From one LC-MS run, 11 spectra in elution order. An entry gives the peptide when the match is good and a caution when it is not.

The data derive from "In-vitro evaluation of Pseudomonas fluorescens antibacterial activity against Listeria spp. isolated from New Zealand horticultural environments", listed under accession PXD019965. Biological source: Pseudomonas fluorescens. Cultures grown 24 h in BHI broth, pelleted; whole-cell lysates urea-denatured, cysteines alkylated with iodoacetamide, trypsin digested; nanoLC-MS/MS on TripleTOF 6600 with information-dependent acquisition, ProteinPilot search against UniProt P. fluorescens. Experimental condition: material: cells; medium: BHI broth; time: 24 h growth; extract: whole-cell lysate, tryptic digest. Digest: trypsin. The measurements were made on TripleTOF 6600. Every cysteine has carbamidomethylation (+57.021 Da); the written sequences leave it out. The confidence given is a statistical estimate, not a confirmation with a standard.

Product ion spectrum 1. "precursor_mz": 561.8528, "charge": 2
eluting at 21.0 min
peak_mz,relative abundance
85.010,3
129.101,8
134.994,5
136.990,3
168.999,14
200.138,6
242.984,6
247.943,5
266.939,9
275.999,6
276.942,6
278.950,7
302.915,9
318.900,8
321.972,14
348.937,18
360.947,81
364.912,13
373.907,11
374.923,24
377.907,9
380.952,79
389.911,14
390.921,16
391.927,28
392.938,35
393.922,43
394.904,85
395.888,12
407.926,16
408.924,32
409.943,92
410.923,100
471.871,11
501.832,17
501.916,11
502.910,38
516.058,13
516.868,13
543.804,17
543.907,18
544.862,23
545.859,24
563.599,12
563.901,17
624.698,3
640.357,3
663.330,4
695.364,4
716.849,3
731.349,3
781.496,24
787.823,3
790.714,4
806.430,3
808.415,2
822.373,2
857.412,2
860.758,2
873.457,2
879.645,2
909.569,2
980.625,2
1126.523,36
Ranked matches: no confident match

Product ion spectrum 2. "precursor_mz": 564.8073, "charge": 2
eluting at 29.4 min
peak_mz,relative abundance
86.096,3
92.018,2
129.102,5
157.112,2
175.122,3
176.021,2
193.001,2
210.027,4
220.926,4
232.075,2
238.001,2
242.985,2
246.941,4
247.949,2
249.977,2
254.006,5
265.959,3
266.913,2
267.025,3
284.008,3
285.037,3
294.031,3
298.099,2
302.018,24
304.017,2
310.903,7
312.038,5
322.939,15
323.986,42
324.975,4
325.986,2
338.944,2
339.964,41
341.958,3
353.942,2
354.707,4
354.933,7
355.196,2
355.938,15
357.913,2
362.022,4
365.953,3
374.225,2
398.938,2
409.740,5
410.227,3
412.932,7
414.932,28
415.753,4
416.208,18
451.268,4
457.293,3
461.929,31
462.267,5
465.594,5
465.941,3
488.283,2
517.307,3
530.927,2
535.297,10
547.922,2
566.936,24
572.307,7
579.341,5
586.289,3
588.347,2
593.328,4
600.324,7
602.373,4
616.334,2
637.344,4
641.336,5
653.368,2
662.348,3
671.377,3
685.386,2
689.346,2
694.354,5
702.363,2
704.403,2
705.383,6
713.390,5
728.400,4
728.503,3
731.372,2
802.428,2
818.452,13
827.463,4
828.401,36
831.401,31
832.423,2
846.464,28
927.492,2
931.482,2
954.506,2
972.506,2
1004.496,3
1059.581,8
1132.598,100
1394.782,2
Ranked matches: unassigned

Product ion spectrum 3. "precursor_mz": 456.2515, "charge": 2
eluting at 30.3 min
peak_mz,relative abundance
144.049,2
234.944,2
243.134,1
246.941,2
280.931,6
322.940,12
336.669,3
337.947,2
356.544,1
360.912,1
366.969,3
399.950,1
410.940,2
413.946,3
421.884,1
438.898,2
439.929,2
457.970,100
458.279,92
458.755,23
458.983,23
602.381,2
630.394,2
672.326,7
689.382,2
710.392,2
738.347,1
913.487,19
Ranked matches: unassigned

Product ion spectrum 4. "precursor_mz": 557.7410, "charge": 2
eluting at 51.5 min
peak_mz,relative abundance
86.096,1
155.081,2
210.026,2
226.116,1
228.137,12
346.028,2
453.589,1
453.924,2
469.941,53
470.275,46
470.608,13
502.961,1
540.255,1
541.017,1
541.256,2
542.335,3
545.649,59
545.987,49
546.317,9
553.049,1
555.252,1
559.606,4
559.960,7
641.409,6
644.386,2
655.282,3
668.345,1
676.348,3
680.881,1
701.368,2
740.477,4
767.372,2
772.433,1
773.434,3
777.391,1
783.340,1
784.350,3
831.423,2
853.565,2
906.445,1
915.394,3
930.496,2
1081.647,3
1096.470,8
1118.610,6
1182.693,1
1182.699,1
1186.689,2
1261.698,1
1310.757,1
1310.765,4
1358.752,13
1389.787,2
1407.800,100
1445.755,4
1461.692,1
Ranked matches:
  EAMQDFSMR (very low)
Fragment ions: 540.26 [y4] | 655.28 [y5] | 783.34 [y6]

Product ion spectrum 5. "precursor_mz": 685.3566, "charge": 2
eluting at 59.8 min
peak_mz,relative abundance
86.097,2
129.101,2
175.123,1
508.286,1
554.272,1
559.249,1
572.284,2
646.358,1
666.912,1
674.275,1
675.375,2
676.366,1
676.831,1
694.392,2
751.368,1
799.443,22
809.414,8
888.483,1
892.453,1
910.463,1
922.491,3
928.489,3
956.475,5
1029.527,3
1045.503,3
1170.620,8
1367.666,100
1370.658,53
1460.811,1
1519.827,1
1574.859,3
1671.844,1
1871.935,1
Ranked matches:
  AQPNAELAATLDR (low)
Fragment ions: 86.10 [imm. L/I] | 646.36 [y6] | 676.83 [precursor-NH3++] | 888.48 [y8] | 1170.62 [y11]

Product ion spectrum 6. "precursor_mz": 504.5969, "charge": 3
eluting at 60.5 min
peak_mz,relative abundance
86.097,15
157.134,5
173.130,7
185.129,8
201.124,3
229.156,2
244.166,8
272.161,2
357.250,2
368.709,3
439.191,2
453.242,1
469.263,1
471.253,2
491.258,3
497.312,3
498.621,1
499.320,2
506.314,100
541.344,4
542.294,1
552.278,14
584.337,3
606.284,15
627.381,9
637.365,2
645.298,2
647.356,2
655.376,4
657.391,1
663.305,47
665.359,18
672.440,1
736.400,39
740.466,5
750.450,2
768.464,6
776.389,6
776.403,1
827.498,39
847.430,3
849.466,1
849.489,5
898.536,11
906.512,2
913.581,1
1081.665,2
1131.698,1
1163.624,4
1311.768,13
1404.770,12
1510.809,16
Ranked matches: unassigned

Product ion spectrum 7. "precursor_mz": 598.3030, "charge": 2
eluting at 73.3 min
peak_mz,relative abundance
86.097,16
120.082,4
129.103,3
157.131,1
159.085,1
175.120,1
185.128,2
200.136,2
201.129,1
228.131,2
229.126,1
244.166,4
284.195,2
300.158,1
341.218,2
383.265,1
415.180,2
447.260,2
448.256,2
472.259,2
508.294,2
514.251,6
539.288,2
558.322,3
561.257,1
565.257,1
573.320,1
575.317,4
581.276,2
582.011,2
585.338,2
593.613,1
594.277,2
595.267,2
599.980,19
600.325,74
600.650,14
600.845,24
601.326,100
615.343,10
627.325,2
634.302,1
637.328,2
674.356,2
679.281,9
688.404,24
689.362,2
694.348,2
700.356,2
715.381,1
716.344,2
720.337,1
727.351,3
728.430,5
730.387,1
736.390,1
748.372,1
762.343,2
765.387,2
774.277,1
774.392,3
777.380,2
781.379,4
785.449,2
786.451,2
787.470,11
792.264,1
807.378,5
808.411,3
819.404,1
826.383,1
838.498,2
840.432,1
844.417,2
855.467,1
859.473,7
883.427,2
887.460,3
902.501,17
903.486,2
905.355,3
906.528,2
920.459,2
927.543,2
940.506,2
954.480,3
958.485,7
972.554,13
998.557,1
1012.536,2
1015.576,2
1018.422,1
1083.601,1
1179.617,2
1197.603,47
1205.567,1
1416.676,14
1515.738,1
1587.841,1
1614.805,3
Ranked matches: no peptide assigned

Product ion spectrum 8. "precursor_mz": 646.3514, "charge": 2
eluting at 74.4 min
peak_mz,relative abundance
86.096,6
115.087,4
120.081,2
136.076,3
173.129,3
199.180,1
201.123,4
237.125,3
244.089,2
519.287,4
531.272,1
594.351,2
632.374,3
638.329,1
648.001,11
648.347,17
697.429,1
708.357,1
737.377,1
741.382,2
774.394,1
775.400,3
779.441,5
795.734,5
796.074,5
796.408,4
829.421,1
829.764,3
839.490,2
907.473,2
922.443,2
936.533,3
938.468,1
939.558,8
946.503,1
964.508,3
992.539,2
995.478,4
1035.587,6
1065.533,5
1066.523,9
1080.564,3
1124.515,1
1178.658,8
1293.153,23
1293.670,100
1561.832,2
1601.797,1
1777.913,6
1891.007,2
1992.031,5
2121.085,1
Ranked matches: no reliable match

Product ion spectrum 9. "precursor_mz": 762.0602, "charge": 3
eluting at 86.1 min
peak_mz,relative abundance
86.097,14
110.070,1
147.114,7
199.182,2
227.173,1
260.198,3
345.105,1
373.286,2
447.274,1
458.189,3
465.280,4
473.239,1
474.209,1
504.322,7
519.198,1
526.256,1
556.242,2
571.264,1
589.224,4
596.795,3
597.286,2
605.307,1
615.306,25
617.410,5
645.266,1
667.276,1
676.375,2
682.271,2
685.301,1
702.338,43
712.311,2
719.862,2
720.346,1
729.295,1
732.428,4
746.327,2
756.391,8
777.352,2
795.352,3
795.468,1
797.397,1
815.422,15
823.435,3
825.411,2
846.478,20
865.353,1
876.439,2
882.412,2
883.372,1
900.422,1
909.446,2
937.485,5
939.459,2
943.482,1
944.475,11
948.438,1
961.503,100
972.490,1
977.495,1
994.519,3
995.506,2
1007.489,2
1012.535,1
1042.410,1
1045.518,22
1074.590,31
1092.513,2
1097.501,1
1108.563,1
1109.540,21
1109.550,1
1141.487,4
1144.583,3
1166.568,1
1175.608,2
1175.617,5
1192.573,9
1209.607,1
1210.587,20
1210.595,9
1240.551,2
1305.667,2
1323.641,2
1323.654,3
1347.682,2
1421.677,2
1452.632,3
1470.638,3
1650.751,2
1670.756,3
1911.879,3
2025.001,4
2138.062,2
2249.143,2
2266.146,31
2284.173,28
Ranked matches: none found

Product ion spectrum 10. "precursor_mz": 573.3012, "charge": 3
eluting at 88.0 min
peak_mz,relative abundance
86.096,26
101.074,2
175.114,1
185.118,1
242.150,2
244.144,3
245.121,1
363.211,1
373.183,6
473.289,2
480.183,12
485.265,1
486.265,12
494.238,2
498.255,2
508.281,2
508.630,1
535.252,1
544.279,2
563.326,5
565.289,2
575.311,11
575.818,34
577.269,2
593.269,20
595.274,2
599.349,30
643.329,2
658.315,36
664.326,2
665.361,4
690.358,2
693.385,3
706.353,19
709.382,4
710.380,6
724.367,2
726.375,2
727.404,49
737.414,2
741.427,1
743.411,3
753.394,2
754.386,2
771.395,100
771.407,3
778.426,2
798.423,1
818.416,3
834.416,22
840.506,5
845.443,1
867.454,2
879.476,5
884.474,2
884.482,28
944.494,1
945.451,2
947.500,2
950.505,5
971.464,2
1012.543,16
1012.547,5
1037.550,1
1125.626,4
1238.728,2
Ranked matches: unidentified

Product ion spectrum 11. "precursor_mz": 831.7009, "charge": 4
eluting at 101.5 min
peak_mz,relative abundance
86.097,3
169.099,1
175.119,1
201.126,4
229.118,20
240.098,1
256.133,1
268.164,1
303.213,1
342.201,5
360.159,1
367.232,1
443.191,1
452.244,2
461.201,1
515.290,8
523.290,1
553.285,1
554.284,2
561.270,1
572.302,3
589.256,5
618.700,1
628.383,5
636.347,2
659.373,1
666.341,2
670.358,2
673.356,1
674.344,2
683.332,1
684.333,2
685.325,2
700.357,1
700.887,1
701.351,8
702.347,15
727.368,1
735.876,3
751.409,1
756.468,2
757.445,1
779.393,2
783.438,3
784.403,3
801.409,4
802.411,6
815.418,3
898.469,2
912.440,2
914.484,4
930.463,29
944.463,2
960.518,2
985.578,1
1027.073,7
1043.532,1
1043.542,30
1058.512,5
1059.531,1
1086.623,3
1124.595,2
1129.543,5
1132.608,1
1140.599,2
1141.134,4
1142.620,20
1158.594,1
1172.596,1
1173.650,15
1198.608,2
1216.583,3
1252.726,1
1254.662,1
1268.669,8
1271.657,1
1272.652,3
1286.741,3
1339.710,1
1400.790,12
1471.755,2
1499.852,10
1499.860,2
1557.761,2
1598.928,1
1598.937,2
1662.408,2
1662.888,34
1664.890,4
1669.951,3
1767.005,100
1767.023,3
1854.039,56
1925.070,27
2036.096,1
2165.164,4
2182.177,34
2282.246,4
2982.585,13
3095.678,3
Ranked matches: no confident match